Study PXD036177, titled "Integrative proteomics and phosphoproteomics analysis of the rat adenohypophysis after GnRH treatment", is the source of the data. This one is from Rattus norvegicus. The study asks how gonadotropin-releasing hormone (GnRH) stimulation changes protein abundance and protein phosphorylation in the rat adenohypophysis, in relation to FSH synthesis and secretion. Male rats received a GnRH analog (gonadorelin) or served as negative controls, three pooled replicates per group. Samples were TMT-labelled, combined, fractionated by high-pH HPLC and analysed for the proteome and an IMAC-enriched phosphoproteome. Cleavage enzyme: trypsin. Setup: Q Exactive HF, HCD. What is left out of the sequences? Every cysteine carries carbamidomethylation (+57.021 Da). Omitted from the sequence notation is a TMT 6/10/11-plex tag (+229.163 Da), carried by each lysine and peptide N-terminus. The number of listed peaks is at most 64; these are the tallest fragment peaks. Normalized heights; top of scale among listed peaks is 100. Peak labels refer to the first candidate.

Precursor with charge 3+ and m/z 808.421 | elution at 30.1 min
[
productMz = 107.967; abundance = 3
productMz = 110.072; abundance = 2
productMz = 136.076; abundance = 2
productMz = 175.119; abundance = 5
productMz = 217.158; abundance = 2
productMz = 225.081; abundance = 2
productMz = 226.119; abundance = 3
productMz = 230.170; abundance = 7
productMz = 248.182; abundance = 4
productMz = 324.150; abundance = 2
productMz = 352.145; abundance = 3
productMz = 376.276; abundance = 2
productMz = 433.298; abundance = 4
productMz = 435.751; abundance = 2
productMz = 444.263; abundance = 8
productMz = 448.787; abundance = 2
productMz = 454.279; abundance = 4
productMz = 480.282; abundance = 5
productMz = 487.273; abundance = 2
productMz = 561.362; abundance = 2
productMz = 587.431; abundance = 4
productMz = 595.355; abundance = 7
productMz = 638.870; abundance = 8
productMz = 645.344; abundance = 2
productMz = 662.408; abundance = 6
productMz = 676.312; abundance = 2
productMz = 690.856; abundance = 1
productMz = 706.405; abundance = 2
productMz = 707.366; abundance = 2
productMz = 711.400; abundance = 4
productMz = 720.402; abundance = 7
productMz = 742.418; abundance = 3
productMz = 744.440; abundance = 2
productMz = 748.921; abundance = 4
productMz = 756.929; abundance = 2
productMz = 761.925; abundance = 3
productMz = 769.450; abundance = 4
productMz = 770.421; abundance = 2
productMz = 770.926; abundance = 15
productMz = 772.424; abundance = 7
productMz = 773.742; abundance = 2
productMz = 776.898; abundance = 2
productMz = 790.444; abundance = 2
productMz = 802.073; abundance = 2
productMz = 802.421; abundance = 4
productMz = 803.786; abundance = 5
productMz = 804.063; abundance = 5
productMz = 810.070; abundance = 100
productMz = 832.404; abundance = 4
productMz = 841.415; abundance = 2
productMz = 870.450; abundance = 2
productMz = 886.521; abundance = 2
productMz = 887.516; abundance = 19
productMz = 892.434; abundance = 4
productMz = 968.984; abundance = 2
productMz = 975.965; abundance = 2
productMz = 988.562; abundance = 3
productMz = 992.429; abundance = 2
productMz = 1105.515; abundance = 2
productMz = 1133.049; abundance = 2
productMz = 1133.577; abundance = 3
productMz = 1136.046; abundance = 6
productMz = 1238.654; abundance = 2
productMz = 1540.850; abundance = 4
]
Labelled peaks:
175.119 y1 +R
742.418 y7
968.984 y15++
487.273 b3 +AAD
480.282 b5++ +KD
690.856 b8++ +NCF
776.898 b10++ +AT
841.415 b11++ +E
832.404 b11-H2O++
802.421 prec-H2O+++
230.170 cleaved tag
ID: AADKDNCFATEGP[Oxidation]NLVAR, outside chance, 35%
Measured neutral mass: 2422.241 Da